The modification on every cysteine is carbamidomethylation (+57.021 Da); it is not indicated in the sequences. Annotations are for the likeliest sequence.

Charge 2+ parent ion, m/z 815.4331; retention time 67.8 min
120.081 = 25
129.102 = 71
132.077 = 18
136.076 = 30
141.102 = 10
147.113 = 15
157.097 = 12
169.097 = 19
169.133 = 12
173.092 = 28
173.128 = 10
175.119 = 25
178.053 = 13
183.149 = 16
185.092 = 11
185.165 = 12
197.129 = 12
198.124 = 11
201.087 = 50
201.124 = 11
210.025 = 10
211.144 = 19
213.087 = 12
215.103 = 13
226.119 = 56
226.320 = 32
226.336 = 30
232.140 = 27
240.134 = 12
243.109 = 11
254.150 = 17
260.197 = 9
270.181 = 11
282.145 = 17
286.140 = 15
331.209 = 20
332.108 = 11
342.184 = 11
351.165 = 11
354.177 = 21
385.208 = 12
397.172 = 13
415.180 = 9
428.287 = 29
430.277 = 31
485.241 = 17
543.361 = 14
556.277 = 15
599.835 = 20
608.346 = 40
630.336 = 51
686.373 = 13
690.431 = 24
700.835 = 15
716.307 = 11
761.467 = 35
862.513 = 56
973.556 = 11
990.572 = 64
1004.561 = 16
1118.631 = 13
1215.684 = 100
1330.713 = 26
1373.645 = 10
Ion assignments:
y1	175.12
y2	232.14
y3	331.21
y4	430.28
y5	543.36
y6	690.43
y7	761.47
y8	862.51
y9	990.57
y10	1118.63
y11	1215.68
y11^2	608.35
y12	1330.71
b2	201.09
b4	415.18
y11-NH3^2	599.84
b3-H2O	282.15
b4-H2O	397.17
a2	173.09
int VG-CO	129.10
int VG	157.10
int DP-CO	185.09
int PQ-CO	198.12
int DP	213.09
int VD	215.10
int PQ	226.12
int AVD	286.14
int PQQ	354.18
immonium F	120.08
What it could be:
1) EAVDPQQTAFIVVGR [secure, 99%]
Mods: none; Calculated monoisotopic mass: 1628.8522 Da; Precursor error: -0.4 ppm; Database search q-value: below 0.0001; From protein: Phosphoacetylglucosamine mutase (Pgm3, A6I1U8); Position in protein: 113-127; Taxon: Rattus norvegicus; Measured neutral mass: 1628.852 Da

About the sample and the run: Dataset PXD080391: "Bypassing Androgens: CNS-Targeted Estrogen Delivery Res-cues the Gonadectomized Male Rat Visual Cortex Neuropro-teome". The sample was sourced from Rattus norvegicus. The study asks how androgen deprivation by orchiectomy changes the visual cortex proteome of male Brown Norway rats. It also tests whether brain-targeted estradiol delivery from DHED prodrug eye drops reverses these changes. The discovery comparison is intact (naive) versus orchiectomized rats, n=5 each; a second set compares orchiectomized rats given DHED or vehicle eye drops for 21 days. Experimental condition: strain: Brown Norway; material: visual cortex. The protease used was trypsin. Source instrument: Orbitrap Exploris 480.